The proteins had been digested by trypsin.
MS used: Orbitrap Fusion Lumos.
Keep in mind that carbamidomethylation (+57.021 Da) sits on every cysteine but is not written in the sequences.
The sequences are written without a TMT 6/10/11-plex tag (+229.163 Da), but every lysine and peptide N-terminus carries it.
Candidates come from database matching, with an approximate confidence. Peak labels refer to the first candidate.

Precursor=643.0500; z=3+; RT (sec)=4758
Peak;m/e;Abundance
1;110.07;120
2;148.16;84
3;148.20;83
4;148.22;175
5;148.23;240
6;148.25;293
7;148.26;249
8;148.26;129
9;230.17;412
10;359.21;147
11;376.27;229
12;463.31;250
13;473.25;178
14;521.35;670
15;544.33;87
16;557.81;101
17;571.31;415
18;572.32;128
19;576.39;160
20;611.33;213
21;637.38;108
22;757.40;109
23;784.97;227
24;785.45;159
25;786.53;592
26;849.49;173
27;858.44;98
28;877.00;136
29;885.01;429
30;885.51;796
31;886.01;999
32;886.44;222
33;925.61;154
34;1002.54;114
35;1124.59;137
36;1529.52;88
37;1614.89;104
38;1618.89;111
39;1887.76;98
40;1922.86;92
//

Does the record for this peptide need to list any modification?
No, none.

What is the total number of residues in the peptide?
13 amino acid residues.

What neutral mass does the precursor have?
The m/z less the proton mass (1.00728), all multiplied by 3, is 1926.128 Da.

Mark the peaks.
376.27: y1 +K
463.31: y2 +S
576.39: y3 +I
786.53: y5 +PL
521.35: y7^2 +VR
784.97: y12^2
359.21: b1 +E
473.25: b2 +N
572.32: b3 +V
757.40: b5 +AN
886.44: b6 +E
571.31: b8^2 +VR
925.61: y6-17
1124.59: b8-17
544.33: a3
637.38: precursor-17^3
230.17: tag ion

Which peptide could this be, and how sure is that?
ENVANEVRPLISK (high)

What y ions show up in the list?
y1, y2, y3, y5, y7 and y12.

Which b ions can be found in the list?
b1, b2, b3, b5, b6 and b8.

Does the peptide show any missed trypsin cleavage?
No site was missed.